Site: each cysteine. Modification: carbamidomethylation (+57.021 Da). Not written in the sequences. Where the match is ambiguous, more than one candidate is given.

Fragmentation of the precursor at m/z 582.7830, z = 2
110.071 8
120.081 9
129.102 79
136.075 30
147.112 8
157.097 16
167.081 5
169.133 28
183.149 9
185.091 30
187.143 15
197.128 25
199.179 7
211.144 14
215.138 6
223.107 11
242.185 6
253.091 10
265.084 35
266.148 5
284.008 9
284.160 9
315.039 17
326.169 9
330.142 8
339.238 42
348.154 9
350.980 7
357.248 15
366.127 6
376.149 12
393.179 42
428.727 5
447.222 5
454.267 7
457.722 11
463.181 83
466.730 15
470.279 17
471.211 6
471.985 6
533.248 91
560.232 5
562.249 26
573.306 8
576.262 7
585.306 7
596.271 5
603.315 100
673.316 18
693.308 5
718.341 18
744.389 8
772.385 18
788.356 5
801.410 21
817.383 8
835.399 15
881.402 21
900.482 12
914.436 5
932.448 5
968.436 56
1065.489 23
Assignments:
y2+ +MD 265.084
y3+ +K 393.179
y5+ +PL 603.315
y6+ +D 718.341
y7+ +Y 881.402
y8+ +S 968.436
y9+ +P 1065.489
y9++ 533.248
b2+ +VP 197.128
b3+ +S 284.160
b4+ +Y 447.222
b5+ +D 562.249
b7+ +PL 772.385
b8+ +K 900.482
y3-NH3+ 376.149
y5-H2O+ 585.306
b3-H2O+ 266.148
a2+ 169.133
a7+ 744.389
PS-CO internal 157.097
PS-H2O internal 167.081
PL-CO internal 183.149
PS internal 185.091
PL internal 211.144
LK internal 242.185
DPL internal 326.169
PSY-H2O internal 330.142
PLK internal 339.238
PSY internal 348.154
SYD internal 366.127
DPLK internal 454.267
PSYD internal 463.181
PLKM internal 470.279
PSYDP internal 560.232
PSYDPL internal 673.316
imm Y 136.075
Proposed peptide: VPSYDPLKMD
Assignment confidence: confident
Formula: C52H81N11O17S | Error: -1.6 ppm | Cleavages seen: 7 of 9 | Source protein: 5'-nucleotidase (NT5E, P21589) | Protein positions: 481-490 | Neutral mass: 1163.551 Da

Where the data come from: Sample: Homo sapiens. Note that fragmentation was by HCD.